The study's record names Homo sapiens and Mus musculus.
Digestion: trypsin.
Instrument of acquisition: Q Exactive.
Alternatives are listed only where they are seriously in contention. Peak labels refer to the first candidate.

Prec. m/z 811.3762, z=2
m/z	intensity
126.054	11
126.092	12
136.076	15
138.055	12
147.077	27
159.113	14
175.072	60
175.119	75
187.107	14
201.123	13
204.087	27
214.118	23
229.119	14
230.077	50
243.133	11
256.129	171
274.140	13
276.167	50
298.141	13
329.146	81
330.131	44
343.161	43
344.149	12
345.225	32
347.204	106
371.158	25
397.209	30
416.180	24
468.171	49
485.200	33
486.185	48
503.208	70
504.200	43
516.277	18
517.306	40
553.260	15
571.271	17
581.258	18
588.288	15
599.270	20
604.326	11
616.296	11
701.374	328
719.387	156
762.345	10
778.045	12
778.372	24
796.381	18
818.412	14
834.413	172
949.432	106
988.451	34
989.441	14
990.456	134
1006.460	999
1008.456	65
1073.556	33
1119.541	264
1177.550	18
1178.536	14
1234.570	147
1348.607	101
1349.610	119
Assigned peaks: 175.119 (y1), 276.167 (y2), 347.204 (y3), 719.387 (y5), 834.413 (y6), 949.432 (y7), 1006.460 (y8), 1119.541 (y9), 1234.570 (y10), 1348.607 (y11), 175.072 (b2), 274.140 (b3), 503.208 (b5), 616.296 (b6), 516.277 (y4-NH3), 701.374 (y5-H2O), 988.451 (y8-H2O), 989.441 (y8-NH3), 256.129 (b3-H2O), 371.158 (b4-NH3), 485.200 (b5-H2O), 486.185 (b5-NH3), 599.270 (b6-NH3), 147.077 (a2), 159.113 (internal SV-CO), 187.107 (internal SV), 201.123 (internal DI-CO), 214.118 (internal VN), 229.119 (internal DI), 230.077 (internal ND), 329.146 (internal VND), 343.161 (internal NDI), 416.180 (internal SVND), 1349.610 (y11 13C)
First choice: SSVNDIGDDWK[+58.0055]ATR, probability 75%